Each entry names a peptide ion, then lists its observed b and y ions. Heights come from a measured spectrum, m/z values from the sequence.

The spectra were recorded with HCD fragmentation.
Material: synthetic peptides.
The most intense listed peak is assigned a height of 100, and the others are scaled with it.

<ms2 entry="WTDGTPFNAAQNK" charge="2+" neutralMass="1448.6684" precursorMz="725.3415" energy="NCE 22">
<mz_array>261.156 288.134 389.214 403.161 445.230 460.183 460.251 531.289 561.230 581.778 632.302 645.331 792.400 889.453 990.500 1047.522 1162.549 1189.527 1263.596</mz_array>
<intensity_array>5 17 3 5 5 2 5 4 24 3 4 7 2 100 6 10 33 2 7</intensity_array>
<annotation>"y2" "b2" "y3" "b3" "y8++" "b4" "y4" "y5" "b5" "y11++" "y12++" "y6" "y7" "y8" "y9" "y10" "y11" "b11" "y12"</annotation>
</ms2>

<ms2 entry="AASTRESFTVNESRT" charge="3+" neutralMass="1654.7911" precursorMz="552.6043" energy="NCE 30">
<mz_array>120.066 143.081 230.114 303.646 353.180 363.199 403.704 476.230 477.238 492.241 606.284 616.305 663.326 703.337 705.353 713.850 757.366 792.884 806.400 850.405 951.453 953.469 1050.521</mz_array>
<intensity_array>4 15 3 3 3 26 2 6 2 22 100 3 3 11 31 4 65 11 14 21 26 4 4</intensity_array>
<annotation>"y1" "b2" "b3" "y5++" "y6++" "y3" "y7++" "b9++" "y8++" "y4" "y5" "b6" "y11++" "b7" "y6" "y12++" "y13++" "y14++" "y7" "b8" "b9" "y8" "b10"</annotation>
</ms2>

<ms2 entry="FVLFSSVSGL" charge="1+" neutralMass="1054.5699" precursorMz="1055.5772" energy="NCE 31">
<mz_array>132.102 189.123 247.144 276.155 360.228 507.297 549.288 594.329 681.361 696.356 780.429 809.440</mz_array>
<intensity_array>4 3 100 23 99 19 15 12 9 6 6 4</intensity_array>
<annotation>"y1" "y2" "b2" "y3" "b3" "b4" "y6" "b5" "b6" "y7" "b7" "y8"</annotation>
</ms2>

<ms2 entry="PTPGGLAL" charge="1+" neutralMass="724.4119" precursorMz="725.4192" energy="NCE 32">
<mz_array>199.108 203.139 353.182 410.203 430.266 523.287 527.319 594.325 628.366</mz_array>
<intensity_array>5 3 3 4 1 9 100 8 8</intensity_array>
<annotation>"b2" "y2" "b4" "b5" "y5" "b6" "y6" "b7" "y7"</annotation>
</ms2>

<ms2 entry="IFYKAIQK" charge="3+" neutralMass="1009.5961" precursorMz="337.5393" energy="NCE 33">
<mz_array>147.113 261.160 275.171 294.197 375.729 388.255 449.263 459.293 587.388 623.355 750.451</mz_array>
<intensity_array>85 8 53 9 13 34 8 100 89 11 28</intensity_array>
<annotation>"y1" "b2" "y2" "y5++" "y6++" "y3" "y7++" "y4" "y5" "b5" "y6"</annotation>
</ms2>

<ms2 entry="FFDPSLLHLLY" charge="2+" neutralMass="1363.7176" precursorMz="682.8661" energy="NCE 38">
<mz_array>182.081 295.144 408.249 410.171 478.284 507.224 545.308 592.329 594.256 658.392 707.340 771.476 820.424 858.508 955.561 957.483 1070.588 1217.656</mz_array>
<intensity_array>44 95 3 73 9 1 100 4 1 16 4 5 9 12 41 9 11 2</intensity_array>
<annotation>"y1" "b2" "y3" "b3" "y8++" "b4" "y4" "b10++" "b5" "y5" "b6" "y6" "b7" "y7" "y8" "b8" "y9" "y10"</annotation>
</ms2>